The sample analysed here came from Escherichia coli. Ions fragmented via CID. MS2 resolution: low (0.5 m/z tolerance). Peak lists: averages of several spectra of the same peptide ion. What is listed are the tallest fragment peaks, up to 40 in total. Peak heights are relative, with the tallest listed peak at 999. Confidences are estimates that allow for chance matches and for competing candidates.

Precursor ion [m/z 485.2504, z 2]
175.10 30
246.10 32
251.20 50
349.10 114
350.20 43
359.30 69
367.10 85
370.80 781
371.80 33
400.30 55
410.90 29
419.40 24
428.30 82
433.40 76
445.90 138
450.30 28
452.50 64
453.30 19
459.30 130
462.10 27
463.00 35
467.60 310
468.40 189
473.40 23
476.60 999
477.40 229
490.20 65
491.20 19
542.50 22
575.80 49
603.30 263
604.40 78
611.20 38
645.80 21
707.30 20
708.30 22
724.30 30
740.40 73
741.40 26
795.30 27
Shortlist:
- NDHLMLAR: confident, 99%
PTMs: none
Molecular formula: C40H68N14O12S
Theoretical neutral mass: 968.4862 Da
Share of listed intensity explained: 64%
Backbone bonds with an ion: 7 of 7
Protein's organism: Escherichia coli
Order taken from the database: none
Matched peaks:
mz,ion
175.10,y(1)
246.10,y(2)
359.30,y(3)
490.20,y(4)
603.30,y(5)
740.40,y(6)
370.80,y(6)²⁺
428.30,y(7)²⁺
367.10,b(3)
611.20,b(5)
724.30,b(6)
795.30,b(7)
349.10,b(3)-H2O
462.10,b(4)-H2O
707.30,b(6)-NH3
476.60,prec-H2O²⁺
491.20,y(4) M+1
604.40,y(5) M+1
741.40,y(6) M+1